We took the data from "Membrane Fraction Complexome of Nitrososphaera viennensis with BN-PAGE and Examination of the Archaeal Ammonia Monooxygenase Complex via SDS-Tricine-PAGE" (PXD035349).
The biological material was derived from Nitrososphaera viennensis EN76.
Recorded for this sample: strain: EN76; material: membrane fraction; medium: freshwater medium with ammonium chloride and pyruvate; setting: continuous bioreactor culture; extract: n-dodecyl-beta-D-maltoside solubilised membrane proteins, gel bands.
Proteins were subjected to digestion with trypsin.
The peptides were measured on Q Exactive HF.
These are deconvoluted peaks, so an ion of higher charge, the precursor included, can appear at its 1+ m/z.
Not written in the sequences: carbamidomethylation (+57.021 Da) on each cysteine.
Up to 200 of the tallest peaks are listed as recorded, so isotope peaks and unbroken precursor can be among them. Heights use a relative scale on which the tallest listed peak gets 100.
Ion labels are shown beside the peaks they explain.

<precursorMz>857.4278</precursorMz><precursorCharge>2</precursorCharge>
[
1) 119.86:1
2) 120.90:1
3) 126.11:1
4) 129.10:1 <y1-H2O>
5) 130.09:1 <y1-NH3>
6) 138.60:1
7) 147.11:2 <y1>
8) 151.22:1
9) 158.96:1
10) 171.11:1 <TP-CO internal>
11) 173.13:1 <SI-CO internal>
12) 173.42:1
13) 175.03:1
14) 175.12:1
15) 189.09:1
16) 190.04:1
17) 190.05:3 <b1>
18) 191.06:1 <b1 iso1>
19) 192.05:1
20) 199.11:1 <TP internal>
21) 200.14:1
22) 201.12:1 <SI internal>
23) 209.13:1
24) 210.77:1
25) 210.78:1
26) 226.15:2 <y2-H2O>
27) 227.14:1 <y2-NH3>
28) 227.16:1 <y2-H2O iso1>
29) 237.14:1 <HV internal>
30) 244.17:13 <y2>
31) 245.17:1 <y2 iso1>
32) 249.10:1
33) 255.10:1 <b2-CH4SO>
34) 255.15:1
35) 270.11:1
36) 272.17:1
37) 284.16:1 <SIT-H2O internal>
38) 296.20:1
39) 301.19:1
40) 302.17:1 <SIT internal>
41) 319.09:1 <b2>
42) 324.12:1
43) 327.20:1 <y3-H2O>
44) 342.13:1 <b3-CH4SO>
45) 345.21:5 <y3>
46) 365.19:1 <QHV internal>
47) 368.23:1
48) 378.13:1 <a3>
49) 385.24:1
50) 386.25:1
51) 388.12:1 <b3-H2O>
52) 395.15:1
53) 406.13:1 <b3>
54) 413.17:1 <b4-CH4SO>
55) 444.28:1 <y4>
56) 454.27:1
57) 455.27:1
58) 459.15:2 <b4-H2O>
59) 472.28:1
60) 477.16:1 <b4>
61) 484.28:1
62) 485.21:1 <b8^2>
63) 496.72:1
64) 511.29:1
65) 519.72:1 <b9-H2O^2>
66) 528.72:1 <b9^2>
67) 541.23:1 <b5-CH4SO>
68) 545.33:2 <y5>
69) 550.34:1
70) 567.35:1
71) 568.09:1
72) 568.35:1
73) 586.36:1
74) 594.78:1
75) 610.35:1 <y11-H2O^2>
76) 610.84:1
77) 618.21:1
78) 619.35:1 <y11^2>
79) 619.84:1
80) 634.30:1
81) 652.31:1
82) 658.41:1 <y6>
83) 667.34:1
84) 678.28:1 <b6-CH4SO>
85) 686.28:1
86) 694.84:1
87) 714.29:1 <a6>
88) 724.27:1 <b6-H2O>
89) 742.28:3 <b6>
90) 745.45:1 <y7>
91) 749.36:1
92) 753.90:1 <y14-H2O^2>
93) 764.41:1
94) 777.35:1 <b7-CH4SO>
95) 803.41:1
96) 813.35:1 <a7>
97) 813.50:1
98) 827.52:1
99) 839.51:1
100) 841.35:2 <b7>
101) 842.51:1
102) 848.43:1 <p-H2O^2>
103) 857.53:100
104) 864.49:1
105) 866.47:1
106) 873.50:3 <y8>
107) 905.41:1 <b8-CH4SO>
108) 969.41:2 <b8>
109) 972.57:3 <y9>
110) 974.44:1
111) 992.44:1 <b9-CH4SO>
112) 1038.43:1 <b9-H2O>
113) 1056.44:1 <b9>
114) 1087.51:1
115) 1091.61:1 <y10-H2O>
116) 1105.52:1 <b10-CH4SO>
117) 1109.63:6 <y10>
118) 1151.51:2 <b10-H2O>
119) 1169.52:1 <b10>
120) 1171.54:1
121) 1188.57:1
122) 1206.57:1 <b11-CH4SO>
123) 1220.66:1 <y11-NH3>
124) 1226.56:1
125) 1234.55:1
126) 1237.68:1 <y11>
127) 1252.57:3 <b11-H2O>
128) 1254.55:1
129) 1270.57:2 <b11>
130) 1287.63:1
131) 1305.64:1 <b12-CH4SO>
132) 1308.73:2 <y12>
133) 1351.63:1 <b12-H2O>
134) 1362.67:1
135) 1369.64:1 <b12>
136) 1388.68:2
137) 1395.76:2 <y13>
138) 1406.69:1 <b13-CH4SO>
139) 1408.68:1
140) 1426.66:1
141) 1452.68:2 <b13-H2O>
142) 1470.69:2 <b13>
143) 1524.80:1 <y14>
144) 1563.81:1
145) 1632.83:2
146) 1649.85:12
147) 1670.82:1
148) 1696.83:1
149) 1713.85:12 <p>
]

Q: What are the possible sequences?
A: [Acetyl]-M[Oxidation]ESAQHVQSITVTPK
Match probability: 0.99
Alternatives: nothing close